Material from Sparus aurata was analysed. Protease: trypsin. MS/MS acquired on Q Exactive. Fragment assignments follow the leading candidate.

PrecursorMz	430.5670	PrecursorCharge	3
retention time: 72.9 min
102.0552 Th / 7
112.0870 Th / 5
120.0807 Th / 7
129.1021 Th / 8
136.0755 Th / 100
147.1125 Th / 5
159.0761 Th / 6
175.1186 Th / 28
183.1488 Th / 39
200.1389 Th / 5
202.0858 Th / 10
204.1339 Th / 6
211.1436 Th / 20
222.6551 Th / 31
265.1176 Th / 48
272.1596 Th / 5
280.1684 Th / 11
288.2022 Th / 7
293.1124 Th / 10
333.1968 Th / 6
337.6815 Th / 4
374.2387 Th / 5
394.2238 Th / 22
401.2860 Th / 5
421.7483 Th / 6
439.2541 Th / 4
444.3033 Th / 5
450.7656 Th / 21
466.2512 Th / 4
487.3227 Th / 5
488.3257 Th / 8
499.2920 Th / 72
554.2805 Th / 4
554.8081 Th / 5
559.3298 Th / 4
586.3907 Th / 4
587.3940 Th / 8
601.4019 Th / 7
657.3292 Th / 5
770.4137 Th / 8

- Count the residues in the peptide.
  Residues: 10.

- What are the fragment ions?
  175.1186 is y1 +R; 444.3033 is y3 +LR; 222.6551 is y3++; 559.3298 is y4 +D; 280.1684 is y4++; 337.6815 is y5++ +D; 394.2238 is y6++ +I; 450.7656 is y7++ +I; 499.2920 is y8++ +P; 333.1968 is y8+++; 293.1124 is b2 +YE; 657.3292 is y5-NH3; 770.4137 is y6-NH3; 554.8081 is y9-H2O++; 265.1176 is a2; 183.1488 is internal-PI-CO; 211.1436 is internal-PI; 439.2541 is internal-PIID; 554.2805 is internal-PIIDD; 102.0552 is Imm-E; 112.0870 is Imm-R-NH3; 136.0755 is Imm-Y

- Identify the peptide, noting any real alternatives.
  YEPIIDDLRR
Conf.: confident
Alternative assignments: n/a